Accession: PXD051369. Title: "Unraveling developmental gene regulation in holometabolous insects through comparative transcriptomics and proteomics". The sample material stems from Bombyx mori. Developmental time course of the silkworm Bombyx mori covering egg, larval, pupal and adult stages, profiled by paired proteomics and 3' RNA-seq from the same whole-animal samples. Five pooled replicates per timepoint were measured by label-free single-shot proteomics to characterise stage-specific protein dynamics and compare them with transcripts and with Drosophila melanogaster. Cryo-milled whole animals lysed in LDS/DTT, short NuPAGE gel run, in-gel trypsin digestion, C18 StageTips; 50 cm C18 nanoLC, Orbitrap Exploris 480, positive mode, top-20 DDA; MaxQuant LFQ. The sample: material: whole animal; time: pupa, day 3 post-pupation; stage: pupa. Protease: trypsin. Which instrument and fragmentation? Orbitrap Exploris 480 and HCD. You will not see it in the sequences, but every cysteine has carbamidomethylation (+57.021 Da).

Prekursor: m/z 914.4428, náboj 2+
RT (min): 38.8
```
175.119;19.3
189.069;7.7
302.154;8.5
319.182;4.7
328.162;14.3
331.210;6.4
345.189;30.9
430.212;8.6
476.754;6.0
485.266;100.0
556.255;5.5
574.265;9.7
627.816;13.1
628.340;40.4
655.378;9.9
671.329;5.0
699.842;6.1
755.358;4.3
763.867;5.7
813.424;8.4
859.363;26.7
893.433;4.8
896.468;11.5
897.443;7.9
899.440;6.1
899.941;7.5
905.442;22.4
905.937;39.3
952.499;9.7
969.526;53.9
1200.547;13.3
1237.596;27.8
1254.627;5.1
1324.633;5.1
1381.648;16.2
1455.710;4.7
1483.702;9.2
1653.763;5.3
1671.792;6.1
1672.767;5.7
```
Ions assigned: y(1) = 175.119, b(2) = 189.069, b(3) = 302.154, y(3)-NH3 = 328.162, y(3) = 345.189, b(4) = 430.212, y(9)-NH3++ = 476.754, y(9)++ = 485.266, b(6)-H2O = 556.255, b(6) = 574.265, y(12)++ = 627.816, y(6) = 628.340, y(13)++ = 671.329, y(14)++ = 699.842, y(15)-NH3++ = 755.358, y(15)++ = 763.867, b(9) = 859.363, prec-H2O++ = 905.442, prec-NH3++ = 905.937, y(9)-NH3 = 952.499, y(9) = 969.526, b(12) = 1200.547, y(12)-NH3 = 1237.596, y(12) = 1254.627, y(13)-NH3 = 1324.633, y(14)-NH3 = 1381.648, a(15) = 1455.710, b(15) = 1483.702, b(17) = 1653.763
Top candidate: MGIQGSP(ox)GDQGRP(ox)GIP(ox)GR
Confidence: 0.75
Observed mass: 1826.871 Da